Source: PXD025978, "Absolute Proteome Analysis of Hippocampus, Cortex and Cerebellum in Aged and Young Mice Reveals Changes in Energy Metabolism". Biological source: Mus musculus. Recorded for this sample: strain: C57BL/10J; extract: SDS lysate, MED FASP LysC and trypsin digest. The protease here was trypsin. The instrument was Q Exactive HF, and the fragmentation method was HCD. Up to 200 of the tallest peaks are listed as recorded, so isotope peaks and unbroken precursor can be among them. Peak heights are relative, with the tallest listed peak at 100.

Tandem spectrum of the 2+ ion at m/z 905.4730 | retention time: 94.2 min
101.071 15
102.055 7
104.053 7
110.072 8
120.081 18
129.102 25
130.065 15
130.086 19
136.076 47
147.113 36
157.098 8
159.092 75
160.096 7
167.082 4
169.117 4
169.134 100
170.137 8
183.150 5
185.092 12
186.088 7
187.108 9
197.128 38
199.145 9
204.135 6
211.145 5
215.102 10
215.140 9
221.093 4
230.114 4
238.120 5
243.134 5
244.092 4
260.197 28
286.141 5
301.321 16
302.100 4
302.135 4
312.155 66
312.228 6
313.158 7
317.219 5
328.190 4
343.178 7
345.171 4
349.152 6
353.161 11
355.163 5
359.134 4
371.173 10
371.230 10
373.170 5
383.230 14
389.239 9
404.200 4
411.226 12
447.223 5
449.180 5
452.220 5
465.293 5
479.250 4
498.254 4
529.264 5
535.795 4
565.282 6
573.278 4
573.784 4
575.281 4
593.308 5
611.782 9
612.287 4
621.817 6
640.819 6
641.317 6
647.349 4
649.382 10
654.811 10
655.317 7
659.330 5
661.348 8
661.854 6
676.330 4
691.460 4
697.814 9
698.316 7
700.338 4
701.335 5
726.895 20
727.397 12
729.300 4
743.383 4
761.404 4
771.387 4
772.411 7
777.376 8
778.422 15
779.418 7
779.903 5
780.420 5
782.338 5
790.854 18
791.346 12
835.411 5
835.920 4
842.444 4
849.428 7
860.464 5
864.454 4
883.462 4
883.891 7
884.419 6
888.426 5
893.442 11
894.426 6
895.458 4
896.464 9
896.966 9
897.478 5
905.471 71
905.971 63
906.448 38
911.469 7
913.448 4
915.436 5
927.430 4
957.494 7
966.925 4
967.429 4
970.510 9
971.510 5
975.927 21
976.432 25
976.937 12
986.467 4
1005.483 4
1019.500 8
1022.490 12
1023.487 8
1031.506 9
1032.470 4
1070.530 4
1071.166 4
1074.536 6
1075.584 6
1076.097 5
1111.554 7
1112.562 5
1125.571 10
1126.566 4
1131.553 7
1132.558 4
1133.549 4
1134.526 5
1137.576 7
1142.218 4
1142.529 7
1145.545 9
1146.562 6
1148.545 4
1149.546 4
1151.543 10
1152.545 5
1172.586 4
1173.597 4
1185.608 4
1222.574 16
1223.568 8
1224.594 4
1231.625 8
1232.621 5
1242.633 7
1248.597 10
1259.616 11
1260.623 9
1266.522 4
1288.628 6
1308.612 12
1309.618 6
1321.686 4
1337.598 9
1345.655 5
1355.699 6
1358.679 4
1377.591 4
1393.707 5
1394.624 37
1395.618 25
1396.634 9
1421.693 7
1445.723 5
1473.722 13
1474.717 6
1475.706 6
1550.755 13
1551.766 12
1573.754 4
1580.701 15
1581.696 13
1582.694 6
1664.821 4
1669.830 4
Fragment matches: y1 = 147.11, y2 = 260.20, y3 = 389.24, y11++ = 726.90, b2 = 243.13, b8 = 1031.51, b9 = 1145.55, b9++ = 573.28, b10 = 1308.61, b10++ = 654.81, b11 = 1421.69, b12 = 1550.76, y1-H2O = 129.10, y1-NH3 = 130.09, y3-H2O = 371.23, y6-H2O = 761.40, a1 = 102.06, a2 = 215.14, a11 = 1393.71, precursor-H2O++ = 896.46, precursor++ = 905.47, immonium Q = 101.07, immonium F = 120.08, immonium Y = 136.08, b9++ iso1 = 573.78, b10++ iso1 = 655.32, y11++ iso1 = 727.40, precursor-H2O++ iso1 = 896.97, precursor++ iso1 = 905.97, b10 iso1 = 1309.62, b12 iso1 = 1551.77
Possible peptides:
- ELDQRLFENYIELK [near certain, 99%]
Theoretical neutral mass: 1808.9309 Da; Bond coverage: 8 of 13; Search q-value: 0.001; Source protein: Exocyst complex component 2 (Exoc2, Q9D4H1); Protein's organism: Mus musculus; Measured neutral mass: 1808.931 Da; Residues whose order the peaks leave open: E1-L2, Q4-E8